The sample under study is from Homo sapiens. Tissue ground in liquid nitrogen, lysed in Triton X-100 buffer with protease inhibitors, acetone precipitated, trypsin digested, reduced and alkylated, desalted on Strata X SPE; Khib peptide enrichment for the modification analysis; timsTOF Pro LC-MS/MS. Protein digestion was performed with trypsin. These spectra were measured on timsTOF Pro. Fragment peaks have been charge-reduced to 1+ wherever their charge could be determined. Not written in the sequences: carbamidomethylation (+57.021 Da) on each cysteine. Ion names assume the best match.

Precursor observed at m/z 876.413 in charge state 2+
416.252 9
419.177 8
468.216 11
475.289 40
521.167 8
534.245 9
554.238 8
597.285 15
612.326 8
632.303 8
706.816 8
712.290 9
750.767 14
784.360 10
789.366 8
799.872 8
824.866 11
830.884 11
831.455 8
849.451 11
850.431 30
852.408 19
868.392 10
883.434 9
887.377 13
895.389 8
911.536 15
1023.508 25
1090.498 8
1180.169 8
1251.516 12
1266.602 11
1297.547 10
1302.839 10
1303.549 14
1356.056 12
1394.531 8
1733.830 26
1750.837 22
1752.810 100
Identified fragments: 468.216 -> b5-H2O; 475.289 -> y5; 712.290 -> b7-NH3; 831.455 -> y8-H2O; 849.451 -> y8; 1023.508 -> y10; 1266.602 -> y12
First choice: ASAQQENSSTCIGSAIK (prob. 90%)
Theoretical neutral mass: 1750.8156 Da; Share of listed intensity explained: 19%; Bonds covered: 4 of 16; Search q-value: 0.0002; Protein's organism: Homo sapiens; Order not fixed by the main ion series: A1-Q5, E6-N7, T10-I12, G13-K17